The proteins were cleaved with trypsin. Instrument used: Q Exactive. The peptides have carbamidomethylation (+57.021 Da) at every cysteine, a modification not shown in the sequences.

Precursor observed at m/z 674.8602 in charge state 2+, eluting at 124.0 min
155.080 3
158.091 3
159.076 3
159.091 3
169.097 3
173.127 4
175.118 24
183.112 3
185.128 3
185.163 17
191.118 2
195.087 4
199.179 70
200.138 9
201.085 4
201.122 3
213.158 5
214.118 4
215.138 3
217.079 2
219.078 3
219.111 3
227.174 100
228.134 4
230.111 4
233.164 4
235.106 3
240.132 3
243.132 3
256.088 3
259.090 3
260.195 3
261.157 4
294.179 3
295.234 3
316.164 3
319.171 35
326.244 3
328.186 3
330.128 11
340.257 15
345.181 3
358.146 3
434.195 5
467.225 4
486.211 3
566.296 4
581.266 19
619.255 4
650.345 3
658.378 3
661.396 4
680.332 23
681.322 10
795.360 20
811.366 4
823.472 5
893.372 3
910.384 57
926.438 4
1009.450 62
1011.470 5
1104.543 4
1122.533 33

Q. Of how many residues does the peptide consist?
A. It has 12 residues.

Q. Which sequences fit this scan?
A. LLIVDDVFDSGR
Confidence in the match: 99%

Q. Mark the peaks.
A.
  158.091 y1-NH3
  175.118 y1
  185.163 internal-IV-CO
  199.179 a2
  213.158 internal-IV
  227.174 b2
  319.171 y3
  326.244 internal-LIV
  328.186 internal-IVD
  330.128 internal-VDD
  340.257 b3
  434.195 y4
  581.266 y5
  680.332 y6
  795.360 y7
  910.384 y8
  1009.450 y9
  1122.533 y10

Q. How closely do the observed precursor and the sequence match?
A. Calculation gives m/z 674.8590, hence an error of +1.8 ppm.

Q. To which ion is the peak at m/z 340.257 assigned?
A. What appears at m/z 340.257 is b3, namely the first 3 residues (LLI), charge 1+.

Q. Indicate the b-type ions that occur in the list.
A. b2 and b3.

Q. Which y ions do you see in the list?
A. y1, y3, y4, y5, y6, y7, y8, y9 and y10.